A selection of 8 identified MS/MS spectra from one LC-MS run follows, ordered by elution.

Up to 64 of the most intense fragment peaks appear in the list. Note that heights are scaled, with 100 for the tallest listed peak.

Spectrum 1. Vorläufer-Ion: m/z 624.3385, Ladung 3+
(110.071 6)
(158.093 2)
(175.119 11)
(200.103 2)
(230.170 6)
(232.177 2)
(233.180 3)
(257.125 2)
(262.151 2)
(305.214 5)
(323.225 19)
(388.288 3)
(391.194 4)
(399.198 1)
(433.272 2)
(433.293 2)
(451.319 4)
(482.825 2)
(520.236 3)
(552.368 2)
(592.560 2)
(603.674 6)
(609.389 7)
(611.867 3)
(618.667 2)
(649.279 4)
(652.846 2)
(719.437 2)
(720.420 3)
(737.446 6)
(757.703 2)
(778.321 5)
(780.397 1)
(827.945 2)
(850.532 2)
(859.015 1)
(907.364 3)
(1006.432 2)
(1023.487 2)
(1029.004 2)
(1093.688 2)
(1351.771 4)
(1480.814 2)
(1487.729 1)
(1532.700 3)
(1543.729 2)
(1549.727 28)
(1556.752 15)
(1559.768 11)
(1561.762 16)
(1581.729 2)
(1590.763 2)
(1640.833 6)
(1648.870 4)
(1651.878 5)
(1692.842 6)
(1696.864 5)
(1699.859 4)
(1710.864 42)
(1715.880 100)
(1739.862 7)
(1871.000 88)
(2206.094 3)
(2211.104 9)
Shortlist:
- [+304.2071]-QK[+304.2071]VEEEESER (prob. 90%)
Modified residues: a TMTpro tag on the N-terminus and a TMTpro tag on K2 | Calculated monoisotopic mass: 1869.9929 Da | Precursor error: +0.4 ppm | Intensity explained: 29% | Cleavages seen: 8 of 9
Identified fragments:
m/z 158.093: y1-NH3
m/z 175.119: y1
m/z 305.214: tag ion
m/z 391.194: y3
m/z 433.272: b1
m/z 433.293: b2 2+
m/z 482.825: b3 2+
m/z 520.236: y4
m/z 611.867: b5 2+
m/z 618.667: p-NH3 3+
m/z 649.279: y5
m/z 778.321: y6
m/z 907.364: y7
m/z 1006.432: y8
m/z 1093.688: b4
m/z 1351.771: b6
m/z 1480.814: b7
m/z 1871.000: p

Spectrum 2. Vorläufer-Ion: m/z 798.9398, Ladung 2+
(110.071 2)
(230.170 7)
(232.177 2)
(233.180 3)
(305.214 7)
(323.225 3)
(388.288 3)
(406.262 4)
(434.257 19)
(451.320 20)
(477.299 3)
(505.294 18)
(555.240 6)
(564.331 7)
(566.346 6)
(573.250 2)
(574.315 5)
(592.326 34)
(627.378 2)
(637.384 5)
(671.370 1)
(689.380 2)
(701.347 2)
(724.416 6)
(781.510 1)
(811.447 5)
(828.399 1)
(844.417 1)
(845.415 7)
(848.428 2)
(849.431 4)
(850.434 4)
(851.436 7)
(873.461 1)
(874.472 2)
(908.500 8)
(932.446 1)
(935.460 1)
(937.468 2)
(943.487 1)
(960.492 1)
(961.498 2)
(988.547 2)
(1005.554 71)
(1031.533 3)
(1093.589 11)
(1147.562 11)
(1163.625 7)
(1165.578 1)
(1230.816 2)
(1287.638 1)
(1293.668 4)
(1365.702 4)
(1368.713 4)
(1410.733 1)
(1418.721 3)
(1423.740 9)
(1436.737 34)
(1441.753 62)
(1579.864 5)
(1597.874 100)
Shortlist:
- [+304.2071]-EASPPSSADK[+304.2071] (prob. 99%)
Modified residues: a TMTpro tag on the N-terminus and a TMTpro tag on K10 | Calculated monoisotopic mass: 1595.8652 Da | Precursor error: -0.1 ppm | Intensity explained: 43% | Cleavages seen: 9 of 9 | Taxon: Rattus norvegicus
Identified fragments:
m/z 305.214: tag ion
m/z 406.262: a1
m/z 434.257: b1
m/z 451.320: y1
m/z 477.299: a2
m/z 505.294: b2
m/z 555.240: internal PPSSAD
m/z 564.331: a3
m/z 566.346: y2
m/z 574.315: b3-H2O
m/z 592.326: b3
m/z 637.384: y3
m/z 671.370: b4-H2O
m/z 689.380: b4
m/z 724.416: y4
m/z 811.447: y5
m/z 873.461: b6
m/z 908.500: y6
m/z 960.492: b7
m/z 1005.554: y7
m/z 1031.533: b8
m/z 1163.625: y9

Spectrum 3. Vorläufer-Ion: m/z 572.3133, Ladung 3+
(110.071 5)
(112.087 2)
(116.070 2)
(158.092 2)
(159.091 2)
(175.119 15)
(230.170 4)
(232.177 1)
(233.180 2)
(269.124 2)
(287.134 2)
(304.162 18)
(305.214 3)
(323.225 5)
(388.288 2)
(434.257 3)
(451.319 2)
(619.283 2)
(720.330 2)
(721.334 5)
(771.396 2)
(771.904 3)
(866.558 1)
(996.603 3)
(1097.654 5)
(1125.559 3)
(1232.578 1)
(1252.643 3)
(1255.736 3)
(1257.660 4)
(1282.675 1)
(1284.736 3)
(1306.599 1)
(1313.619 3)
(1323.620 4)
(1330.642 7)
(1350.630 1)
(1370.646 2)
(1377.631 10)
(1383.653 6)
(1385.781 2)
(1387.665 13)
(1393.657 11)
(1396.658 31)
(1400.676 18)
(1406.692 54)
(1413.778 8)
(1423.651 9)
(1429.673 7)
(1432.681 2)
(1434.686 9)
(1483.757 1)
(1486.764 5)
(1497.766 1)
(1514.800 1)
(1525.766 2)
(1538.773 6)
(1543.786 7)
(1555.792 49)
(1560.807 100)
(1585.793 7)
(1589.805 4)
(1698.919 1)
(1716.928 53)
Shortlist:
- [+304.2071]-EK[+304.2071]ETWEER (prob. 90%)
Modified residues: a TMTpro tag on the N-terminus and a TMTpro tag on K2 | Calculated monoisotopic mass: 1713.9183 Da | Precursor error: -0.1 ppm | Intensity explained: 9% | Cleavages seen: 6 of 7
Identified fragments:
m/z 112.087: immonium R-NH3
m/z 158.092: y1-NH3
m/z 159.091: immonium W
m/z 175.119: y1
m/z 287.134: y2-NH3
m/z 304.162: y2
m/z 305.214: tag ion
m/z 434.257: b1
m/z 619.283: y4
m/z 720.330: y5
m/z 866.558: b2

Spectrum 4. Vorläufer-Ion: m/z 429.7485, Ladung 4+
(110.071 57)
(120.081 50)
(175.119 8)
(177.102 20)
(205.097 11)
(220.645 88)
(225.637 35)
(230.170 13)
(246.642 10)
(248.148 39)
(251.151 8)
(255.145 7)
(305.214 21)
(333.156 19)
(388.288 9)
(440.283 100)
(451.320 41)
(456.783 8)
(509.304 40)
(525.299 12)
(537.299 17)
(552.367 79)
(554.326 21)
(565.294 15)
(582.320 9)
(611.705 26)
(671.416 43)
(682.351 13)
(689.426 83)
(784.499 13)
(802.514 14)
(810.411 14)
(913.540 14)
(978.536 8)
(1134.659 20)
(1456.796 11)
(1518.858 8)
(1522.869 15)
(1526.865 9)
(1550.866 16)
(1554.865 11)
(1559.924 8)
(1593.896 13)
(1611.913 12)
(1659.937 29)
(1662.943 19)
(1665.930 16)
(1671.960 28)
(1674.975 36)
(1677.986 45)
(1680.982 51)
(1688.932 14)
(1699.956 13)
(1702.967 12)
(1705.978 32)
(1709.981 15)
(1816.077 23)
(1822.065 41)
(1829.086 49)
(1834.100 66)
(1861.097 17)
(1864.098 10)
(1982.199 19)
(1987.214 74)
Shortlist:
- [+304.2071]-NYGFQIHTK[+304.2071] (prob. 99%)
Modified residues: a TMTpro tag on the N-terminus and a TMTpro tag on K9 | Calculated monoisotopic mass: 1714.9652 Da | Precursor error: -0.2 ppm | Intensity explained: 30% | Cleavages seen: 5 of 8
Identified fragments:
m/z 110.071: immonium H
m/z 120.081: immonium F
m/z 305.214: tag ion
m/z 333.156: internal GFQ
m/z 451.320: y1
m/z 456.783: y5-H2O 2+
m/z 552.367: y2
m/z 554.326: a2
m/z 565.294: b2-NH3
m/z 582.320: b2
m/z 671.416: y3-H2O
m/z 689.426: y3
m/z 784.499: y4-H2O
m/z 802.514: y4
m/z 913.540: y5-NH3
m/z 1134.659: y7

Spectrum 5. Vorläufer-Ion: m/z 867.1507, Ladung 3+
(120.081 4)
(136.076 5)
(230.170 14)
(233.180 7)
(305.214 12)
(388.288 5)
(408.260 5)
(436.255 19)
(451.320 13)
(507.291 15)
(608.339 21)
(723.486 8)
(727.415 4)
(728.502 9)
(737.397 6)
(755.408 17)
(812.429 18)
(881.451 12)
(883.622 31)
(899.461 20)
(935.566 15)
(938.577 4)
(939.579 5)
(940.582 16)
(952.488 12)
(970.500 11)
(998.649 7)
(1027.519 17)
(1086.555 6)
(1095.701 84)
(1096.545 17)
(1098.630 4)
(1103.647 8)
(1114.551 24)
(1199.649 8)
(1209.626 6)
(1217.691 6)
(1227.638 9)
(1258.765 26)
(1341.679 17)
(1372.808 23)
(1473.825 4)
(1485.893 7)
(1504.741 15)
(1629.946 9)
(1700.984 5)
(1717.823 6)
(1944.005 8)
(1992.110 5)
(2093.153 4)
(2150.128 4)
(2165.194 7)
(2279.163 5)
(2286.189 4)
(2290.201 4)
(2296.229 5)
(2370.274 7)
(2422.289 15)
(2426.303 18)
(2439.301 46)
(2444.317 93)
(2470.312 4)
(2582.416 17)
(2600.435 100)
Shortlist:
- [+304.2071]-MATFGSAGSINYPDK[+304.2071]K[+304.2071] (prob. 99%)
Modified residues: a TMTpro tag on the N-terminus, a TMTpro tag on K15 and a TMTpro tag on K16 | Calculated monoisotopic mass: 2598.4297 Da | Precursor error: +0.2 ppm | Intensity explained: 53% | Cleavages seen: 15 of 15 | Taxon: Rattus norvegicus
Identified fragments:
m/z 120.081: immonium F
m/z 136.076: immonium Y
m/z 305.214: tag ion
m/z 408.260: a1
m/z 436.255: b1
m/z 451.320: y1
m/z 507.291: b2
m/z 608.339: b3
m/z 727.415: a4
m/z 737.397: b4-H2O
m/z 755.408: b4
m/z 812.429: b5
m/z 881.451: b6-H2O
m/z 883.622: y2
m/z 899.461: b6
m/z 952.488: b7-H2O
m/z 970.500: b7
m/z 998.649: y3
m/z 1027.519: b8
m/z 1086.555: a9
m/z 1095.701: y4
m/z 1096.545: b9-H2O
m/z 1114.551: b9
m/z 1199.649: a10
m/z 1209.626: b10-H2O
m/z 1227.638: b10
m/z 1258.765: y5
m/z 1341.679: b11
m/z 1372.808: y6
m/z 1485.893: y7
m/z 1504.741: b12
m/z 1629.946: y9
m/z 1700.984: y10
m/z 1992.110: y13
m/z 2093.153: y14

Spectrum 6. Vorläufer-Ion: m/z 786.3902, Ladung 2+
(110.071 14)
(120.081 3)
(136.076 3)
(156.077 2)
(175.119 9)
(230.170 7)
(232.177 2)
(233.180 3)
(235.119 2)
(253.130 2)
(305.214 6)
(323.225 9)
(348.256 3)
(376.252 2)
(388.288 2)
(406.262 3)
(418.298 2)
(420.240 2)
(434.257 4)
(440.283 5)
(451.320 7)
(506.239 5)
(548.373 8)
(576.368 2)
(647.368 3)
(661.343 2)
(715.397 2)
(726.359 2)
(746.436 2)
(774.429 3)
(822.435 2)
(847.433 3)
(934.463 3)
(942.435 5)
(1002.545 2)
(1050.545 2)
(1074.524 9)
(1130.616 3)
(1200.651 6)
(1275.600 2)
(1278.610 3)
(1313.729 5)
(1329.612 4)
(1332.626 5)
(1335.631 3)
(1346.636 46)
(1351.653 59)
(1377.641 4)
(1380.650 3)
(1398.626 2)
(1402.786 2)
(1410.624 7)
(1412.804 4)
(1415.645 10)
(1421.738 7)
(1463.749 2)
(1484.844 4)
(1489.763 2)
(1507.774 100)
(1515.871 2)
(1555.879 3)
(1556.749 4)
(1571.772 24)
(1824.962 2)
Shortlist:
- [+304.2071]-EGM[+15.9949]SIVEAMER (prob. 90%)
Modified residues: a TMTpro tag on the N-terminus and oxidation on M3 | Calculated monoisotopic mass: 1570.7656 Da | Precursor error: +0.2 ppm | Intensity explained: 16% | Cleavages seen: 5 of 10
Identified fragments:
m/z 175.119: y1
m/z 305.214: tag ion
m/z 406.262: a1
m/z 434.257: b1
m/z 506.239: y4
m/z 661.343: b4-CH4SO
m/z 774.429: b5-CH4SO
m/z 847.433: y7
m/z 934.463: y8
m/z 1002.545: b7-CH4SO
m/z 1074.524: y10-CH4SO
m/z 1571.772: p

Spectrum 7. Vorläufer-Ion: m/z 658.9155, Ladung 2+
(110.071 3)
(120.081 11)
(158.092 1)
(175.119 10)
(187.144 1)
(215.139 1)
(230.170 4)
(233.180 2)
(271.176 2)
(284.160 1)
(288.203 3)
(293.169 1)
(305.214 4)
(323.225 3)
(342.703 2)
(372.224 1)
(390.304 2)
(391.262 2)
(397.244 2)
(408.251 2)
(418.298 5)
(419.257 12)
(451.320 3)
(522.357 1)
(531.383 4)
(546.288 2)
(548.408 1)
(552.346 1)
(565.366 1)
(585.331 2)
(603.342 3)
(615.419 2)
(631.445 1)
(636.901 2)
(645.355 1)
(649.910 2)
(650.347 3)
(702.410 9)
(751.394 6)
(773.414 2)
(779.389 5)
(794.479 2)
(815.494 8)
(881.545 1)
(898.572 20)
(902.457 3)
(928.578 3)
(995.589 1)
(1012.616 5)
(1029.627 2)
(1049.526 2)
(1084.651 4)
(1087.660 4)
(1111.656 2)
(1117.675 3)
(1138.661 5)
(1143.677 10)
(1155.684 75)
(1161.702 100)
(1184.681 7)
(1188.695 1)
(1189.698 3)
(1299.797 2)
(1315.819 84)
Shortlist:
- [+304.2071]-NPSVLLTLR (prob. 99%)
Modified residues: a TMTpro tag on the N-terminus | Calculated monoisotopic mass: 1315.8148 Da | Precursor error: +1.2 ppm | Intensity explained: 18% | Cleavages seen: 7 of 8 | Taxon: Rattus norvegicus
Identified fragments:
m/z 158.092: y1-NH3
m/z 175.119: y1
m/z 271.176: y2-NH3
m/z 288.203: y2
m/z 305.214: tag ion
m/z 372.224: y3-NH3
m/z 391.262: a1
m/z 419.257: b1
m/z 585.331: b3-H2O
m/z 603.342: b3
m/z 615.419: y5
m/z 649.910: p-H2O 2+
m/z 702.410: b4
m/z 815.494: b5
m/z 881.545: y8-NH3
m/z 898.572: y8
m/z 928.578: b6
m/z 1029.627: b7

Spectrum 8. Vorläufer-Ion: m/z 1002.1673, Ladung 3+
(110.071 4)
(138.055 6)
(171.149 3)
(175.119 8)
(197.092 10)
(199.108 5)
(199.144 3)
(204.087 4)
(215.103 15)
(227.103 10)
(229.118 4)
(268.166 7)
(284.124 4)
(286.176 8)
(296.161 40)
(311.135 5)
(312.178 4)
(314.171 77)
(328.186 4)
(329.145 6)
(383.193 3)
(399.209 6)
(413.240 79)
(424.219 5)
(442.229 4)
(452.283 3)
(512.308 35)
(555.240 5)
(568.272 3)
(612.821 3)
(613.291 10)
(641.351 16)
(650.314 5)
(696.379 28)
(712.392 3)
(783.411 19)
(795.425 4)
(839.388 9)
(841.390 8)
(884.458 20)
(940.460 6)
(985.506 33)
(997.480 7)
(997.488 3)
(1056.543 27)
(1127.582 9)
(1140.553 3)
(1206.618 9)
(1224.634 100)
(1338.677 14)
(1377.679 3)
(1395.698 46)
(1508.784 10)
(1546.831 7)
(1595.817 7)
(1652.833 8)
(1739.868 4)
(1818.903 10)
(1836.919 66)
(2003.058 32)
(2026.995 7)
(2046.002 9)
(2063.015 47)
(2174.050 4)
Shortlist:
- [+42.0106]-ATVVVEATEPEPSGSIGNPAATTSPSLSHR (prob. 99%)
Modified residues: acetylation on the N-terminus | Calculated monoisotopic mass: 3003.4785 Da | Precursor error: +0.5 ppm | Intensity explained: 86% | Cleavages seen: 24 of 29 | Taxon: Rattus norvegicus
Identified fragments:
m/z 110.071: immonium H
m/z 171.149: internal VV-CO
m/z 175.119: y1
m/z 197.092: b2-H2O
m/z 199.108: internal EP-CO
m/z 199.144: internal VV
m/z 215.103: b2
m/z 227.103: internal EP
m/z 229.118: internal VE
m/z 286.176: a3
m/z 296.161: b3-H2O
m/z 312.178: y2
m/z 314.171: b3
m/z 328.186: internal VVE
m/z 329.145: internal PSGS
m/z 399.209: y3
m/z 413.240: b4
m/z 442.229: internal PSGSI
m/z 512.308: b5
m/z 555.240: internal PEPSGS
m/z 612.821: y12 2+
m/z 641.351: b6
m/z 696.379: y6
m/z 712.392: b7
m/z 783.411: y7
m/z 795.425: b8-H2O
m/z 884.458: y8
m/z 985.506: y9
m/z 1056.543: y10
m/z 1127.582: y11
m/z 1206.618: y12-H2O
m/z 1224.634: y12
m/z 1338.677: y13
m/z 1377.679: y14-H2O
m/z 1395.698: y14
m/z 1508.784: y15
m/z 1595.817: y16
m/z 1652.833: y17
m/z 1739.868: y18
m/z 1818.903: y19-H2O
m/z 1836.919: y19
m/z 2046.002: y21-NH3
m/z 2063.015: y21
m/z 2174.050: y22-H2O

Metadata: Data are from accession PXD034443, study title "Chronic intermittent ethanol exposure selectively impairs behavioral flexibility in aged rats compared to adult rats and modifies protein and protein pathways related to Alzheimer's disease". The sample comes from Rattus norvegicus. Digestion: trypsin. These spectra were measured on Q Exactive HF.